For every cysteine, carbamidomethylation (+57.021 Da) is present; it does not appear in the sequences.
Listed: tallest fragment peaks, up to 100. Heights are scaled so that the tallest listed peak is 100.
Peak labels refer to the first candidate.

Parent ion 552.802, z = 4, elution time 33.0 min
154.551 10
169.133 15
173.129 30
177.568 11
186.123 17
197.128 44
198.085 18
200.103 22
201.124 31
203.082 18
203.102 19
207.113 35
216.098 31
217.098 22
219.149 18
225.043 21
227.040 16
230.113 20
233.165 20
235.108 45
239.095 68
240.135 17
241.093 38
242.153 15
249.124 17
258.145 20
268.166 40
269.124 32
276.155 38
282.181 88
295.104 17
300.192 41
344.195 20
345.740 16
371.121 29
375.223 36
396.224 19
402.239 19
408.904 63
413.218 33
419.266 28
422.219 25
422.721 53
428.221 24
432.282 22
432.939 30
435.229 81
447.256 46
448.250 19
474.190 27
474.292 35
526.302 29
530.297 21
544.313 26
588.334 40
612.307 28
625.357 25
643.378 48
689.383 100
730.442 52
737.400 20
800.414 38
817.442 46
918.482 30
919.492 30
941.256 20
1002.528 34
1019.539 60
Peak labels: 276.155 (y2 +EK), 375.223 (y3 +V), 474.292 (y4 +V), 588.334 (y5 +N), 689.383 (y6 +T), 817.442 (y7 +Q), 918.482 (y8 +T), 1019.539 (y9 +T), 201.124 (b2 +LS), 300.192 (b3 +V), 447.256 (b4 +F), 544.313 (b5 +P), 643.378 (b6 +V), 258.145 (y2-H2O), 800.414 (y7-NH3), 282.181 (b3-H2O), 526.302 (b5-H2O), 173.129 (a2), 419.266 (a4), 268.166 (int PVA), 344.195 (int VFP), 396.224 (int PVAQ), 919.492 (y8 M+1)
ID: LSVFPVAQSFITTQTNVVEK
Assignment confidence: almost certain
Not ruled out: nothing close
Chemical formula: C101H162N24O31 | Calculated monoisotopic mass: 2207.1838 Da | Matched intensity: 42% | Cleavages seen: 13 of 19 | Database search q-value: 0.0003

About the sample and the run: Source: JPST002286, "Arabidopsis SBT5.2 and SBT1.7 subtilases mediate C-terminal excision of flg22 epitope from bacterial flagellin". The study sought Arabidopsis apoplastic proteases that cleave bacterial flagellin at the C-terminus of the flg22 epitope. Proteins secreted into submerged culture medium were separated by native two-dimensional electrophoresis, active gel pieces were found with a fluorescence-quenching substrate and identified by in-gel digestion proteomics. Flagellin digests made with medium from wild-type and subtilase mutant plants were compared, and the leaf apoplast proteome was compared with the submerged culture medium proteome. Apoplastic fluid or o-chlorophenol-extracted culture medium proteins (or gel pieces) reduced with TCEP, alkylated, Lys-C/trypsin digested, C18 desalted; flagellin digests extracted without trypsin. Nano-LC C18, Q Exactive DDA, HCD top10. Recorded for this sample: organism: Arabidopsis thaliana; strain: Columbia; material: native 2D gel piece of submerged culture medium; genotype: wild type; medium: B5 liquid medium with 1% sucrose; extract: in-gel Lys-C/trypsin digest; in-gel activity: highest active spot. Peptides were produced with trypsin as the protease. The fragmentation method was HCD, and the measurements were made on Q Exactive.